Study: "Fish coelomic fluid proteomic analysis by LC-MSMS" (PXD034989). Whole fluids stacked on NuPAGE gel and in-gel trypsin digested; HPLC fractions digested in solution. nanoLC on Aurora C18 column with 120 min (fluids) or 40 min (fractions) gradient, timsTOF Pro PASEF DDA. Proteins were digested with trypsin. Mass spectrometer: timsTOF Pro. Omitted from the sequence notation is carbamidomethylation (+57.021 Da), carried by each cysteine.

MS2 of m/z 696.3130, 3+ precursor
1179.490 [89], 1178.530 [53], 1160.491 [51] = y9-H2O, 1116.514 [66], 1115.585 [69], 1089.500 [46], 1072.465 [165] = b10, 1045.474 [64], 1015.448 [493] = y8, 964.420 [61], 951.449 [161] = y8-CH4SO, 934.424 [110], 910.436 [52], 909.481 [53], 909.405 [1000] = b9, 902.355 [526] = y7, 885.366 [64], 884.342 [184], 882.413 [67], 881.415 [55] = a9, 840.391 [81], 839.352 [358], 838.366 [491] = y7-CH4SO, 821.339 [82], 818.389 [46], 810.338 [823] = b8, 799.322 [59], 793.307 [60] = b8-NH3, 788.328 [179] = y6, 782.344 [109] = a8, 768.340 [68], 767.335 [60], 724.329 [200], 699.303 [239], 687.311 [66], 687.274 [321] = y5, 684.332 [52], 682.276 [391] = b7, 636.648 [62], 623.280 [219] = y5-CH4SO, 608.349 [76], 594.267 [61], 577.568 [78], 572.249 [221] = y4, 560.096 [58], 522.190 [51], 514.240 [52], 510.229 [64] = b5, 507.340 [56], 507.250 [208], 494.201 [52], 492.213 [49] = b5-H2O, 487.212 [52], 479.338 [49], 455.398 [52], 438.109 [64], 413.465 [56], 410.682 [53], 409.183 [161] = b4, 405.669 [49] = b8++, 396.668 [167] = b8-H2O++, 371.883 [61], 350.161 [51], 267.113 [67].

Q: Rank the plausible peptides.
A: AAHETGDQVYLNTDYSM[Oxidation]R (99%)

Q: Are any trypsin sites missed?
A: None were missed.

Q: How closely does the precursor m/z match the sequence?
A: The theoretical value, m/z 696.3093, yields a relative error of +5.3 ppm.

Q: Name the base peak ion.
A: That's b9 at m/z 909.405, in other words the first 9 residues (AAHETGDQV), charge 1+.